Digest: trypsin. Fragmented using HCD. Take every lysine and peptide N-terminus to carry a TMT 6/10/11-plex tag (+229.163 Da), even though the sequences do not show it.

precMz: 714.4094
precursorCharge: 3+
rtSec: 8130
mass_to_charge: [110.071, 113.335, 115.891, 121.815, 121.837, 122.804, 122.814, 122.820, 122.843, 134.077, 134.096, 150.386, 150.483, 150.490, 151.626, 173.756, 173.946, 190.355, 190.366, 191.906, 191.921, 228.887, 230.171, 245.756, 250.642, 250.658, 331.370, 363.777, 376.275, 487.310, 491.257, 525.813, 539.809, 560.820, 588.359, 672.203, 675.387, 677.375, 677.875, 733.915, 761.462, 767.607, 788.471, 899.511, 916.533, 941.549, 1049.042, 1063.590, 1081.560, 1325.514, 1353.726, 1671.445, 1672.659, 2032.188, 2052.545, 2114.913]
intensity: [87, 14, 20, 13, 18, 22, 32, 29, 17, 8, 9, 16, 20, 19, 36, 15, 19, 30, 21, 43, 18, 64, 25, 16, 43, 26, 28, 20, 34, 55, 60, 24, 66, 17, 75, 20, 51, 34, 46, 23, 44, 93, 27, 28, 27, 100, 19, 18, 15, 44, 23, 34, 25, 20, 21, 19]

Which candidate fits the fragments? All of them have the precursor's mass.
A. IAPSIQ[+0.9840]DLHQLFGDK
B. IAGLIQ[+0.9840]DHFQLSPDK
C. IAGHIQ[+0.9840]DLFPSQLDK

Option B. Matched fragment ions of the b and y series: 1 for A, 11 for B and 4 for C.

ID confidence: good
Peaks accounted for:
| m/z | ion |
|---|---|
| 376.275 | y1 |
| 588.359 | y3 |
| 675.387 | y4 |
| 788.471 | y5 |
| 916.533 | y6 |
| 1063.590 | y7 |
| 941.549 | b7 |
| 539.809 | b8++ |
| 1353.726 | b10 |
| 677.375 | b10++ |
| 733.915 | b11++ |
| 899.511 | y6-NH3 |
| 110.071 | imm(H) |
| 230.171 | whole tag |
| 677.875 | b10++ 13C |